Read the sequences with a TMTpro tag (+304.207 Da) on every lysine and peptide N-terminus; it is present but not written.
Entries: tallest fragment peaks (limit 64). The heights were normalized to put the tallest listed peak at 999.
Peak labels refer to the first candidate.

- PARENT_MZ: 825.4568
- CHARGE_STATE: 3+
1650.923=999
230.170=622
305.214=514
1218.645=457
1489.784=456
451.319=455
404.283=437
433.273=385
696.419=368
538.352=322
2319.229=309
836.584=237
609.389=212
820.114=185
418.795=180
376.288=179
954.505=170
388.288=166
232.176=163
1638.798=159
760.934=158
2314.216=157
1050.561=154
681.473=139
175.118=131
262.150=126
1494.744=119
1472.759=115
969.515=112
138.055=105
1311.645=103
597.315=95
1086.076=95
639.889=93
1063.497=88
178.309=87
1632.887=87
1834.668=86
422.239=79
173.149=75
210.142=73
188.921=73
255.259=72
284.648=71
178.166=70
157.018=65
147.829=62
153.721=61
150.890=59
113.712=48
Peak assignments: 451.319 [y1] | 538.352 [y2] | 609.389 [y3] | 696.419 [y4] | 954.505 [y6] | 1311.645 [y9] | 404.283 [b1] | 836.584 [b2] | 418.795 [b2 2+] | 760.934 [b8 2+] | 376.288 [a1] | 305.214 [whole tag]
Hits: {"VKPTENNEEESASK": "very strong"}
PTMs: only the fixed ones
Mass error: +0.2 ppm
Bonds covered: 8 of 13
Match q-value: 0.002
Protein's organism: Mus musculus
Observed mass: 2473.349 Da
Peptide ends: one end was not made by the enzyme
Residues whose order the peaks leave open: P3-E5, N6-E8

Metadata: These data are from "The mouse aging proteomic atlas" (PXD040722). Biological source: Mus musculus. Recorded for this sample: strain: C57BL/6J; genotype: wild type; mixed in run: ages 6, 15, 24 and 30 months. Peptides were generated by digestion with trypsin. Instrument = Orbitrap Fusion Lumos.